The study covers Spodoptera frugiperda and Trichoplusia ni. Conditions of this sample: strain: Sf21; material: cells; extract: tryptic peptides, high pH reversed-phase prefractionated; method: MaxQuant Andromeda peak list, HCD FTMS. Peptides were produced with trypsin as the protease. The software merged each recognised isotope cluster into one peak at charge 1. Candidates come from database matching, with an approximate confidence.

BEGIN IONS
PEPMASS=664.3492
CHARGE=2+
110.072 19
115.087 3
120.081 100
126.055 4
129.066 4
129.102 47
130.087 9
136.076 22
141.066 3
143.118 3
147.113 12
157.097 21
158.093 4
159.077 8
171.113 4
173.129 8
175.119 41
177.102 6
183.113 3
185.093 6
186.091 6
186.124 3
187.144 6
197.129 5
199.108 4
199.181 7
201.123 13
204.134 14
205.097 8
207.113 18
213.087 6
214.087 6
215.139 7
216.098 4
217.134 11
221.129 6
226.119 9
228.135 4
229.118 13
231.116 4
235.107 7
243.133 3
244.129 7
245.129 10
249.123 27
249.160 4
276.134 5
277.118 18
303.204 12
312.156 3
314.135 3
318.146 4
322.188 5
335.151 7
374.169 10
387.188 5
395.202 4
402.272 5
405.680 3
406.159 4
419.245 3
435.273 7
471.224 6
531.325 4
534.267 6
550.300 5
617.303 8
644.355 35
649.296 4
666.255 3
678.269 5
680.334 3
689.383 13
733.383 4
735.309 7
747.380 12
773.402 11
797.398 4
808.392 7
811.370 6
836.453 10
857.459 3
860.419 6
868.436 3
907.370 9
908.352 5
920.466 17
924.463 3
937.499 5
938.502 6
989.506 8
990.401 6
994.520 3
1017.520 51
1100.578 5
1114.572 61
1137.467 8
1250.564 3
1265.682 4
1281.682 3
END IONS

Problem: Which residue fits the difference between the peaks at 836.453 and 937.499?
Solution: Taking the difference yields 101.046, in agreement with threonine (T), residue mass 101.048.

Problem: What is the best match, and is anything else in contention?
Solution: GVSFTFGTEVVGK
Confidence: 99%
Could also be: -

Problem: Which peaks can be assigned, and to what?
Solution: 120.081 = Imm-F, 129.102 = a2, 130.087 = y1-NH3, 147.113 = y1, 157.097 = b2, 186.124 = y2-H2O, 204.134 = y2, 226.119 = b3-H2O, 244.129 = b3, 303.204 = y3, 387.188 = int. GTEV, 402.272 = y4, 689.383 = y7, 836.453 = y8, 920.466 = y9-NH3, 937.499 = y9

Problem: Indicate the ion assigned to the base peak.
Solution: At m/z 120.081 the ion is Imm-F, which denotes the immonium ion of phenylalanine.